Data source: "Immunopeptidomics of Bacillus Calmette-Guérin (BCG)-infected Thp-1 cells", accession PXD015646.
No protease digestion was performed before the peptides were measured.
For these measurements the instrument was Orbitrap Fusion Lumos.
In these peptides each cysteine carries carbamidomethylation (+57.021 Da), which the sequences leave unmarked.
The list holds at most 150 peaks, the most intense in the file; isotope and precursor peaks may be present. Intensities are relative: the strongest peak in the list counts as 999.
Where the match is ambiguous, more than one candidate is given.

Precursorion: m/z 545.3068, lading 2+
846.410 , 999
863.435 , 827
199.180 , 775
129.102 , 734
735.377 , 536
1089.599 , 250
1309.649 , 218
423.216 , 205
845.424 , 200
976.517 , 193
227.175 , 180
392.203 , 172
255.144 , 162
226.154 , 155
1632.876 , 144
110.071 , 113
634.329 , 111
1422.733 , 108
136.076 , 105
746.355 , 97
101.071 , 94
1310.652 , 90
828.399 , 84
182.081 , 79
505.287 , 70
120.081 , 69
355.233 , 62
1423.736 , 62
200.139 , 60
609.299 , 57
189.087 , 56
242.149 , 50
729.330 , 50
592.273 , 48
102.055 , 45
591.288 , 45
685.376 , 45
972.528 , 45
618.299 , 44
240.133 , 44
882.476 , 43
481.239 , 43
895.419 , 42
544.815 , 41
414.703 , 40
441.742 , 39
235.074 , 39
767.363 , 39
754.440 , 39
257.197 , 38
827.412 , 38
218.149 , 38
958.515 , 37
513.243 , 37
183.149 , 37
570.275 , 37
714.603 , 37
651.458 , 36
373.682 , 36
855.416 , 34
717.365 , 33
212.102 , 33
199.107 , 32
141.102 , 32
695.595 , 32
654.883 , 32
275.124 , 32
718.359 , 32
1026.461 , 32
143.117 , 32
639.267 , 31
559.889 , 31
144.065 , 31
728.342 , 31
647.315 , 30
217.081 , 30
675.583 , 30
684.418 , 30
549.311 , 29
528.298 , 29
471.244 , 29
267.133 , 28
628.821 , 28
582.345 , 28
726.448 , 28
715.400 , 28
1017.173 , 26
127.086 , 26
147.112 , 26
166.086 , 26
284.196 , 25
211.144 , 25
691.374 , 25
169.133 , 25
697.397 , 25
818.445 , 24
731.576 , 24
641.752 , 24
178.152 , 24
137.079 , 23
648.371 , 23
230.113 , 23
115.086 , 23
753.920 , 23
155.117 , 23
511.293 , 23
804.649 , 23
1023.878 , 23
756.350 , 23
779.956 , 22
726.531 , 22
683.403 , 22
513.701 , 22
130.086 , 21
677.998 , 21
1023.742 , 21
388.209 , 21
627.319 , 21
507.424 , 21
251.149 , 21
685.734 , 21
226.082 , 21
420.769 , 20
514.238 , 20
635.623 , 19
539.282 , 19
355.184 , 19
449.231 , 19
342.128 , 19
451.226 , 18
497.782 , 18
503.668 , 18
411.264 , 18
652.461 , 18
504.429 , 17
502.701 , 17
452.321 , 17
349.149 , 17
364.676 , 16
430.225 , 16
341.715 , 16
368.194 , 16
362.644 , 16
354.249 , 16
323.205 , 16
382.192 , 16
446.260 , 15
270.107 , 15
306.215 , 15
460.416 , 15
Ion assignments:
- 101.071: imm. Q
- 102.055: imm. E
- 110.071: imm. H
- 199.180: a2
- 212.102: int. QT-H2O
- 227.175: b2
- 230.113: int. QT
- 242.149: int. IQ
- 251.149: int. LH
- 255.144: y2
- 275.124: int. HH
- 355.233: b3
- 368.194: y6^2
- 388.209: int. LHH
- 392.203: y3
- 423.216: y7-H2O^2
- 481.239: int. TELH
- 505.287: y4
- 634.329: y5
- 717.365: y6-H2O
- 735.377: y6
- 818.445: b7-NH3
- 845.424: y7-H2O
- 846.410: y7-NH3
- 863.435: y7
- 958.515: y8-H2O
- 972.528: b8
- 976.517: y8
- 1089.599: precursor
Peptide call: LIQTELHHV (confidence 99%)
PTMs: none | Theoretical neutral mass: 1088.5978 Da | Mass error: +1.1 ppm | Measured neutral mass: 1088.599 Da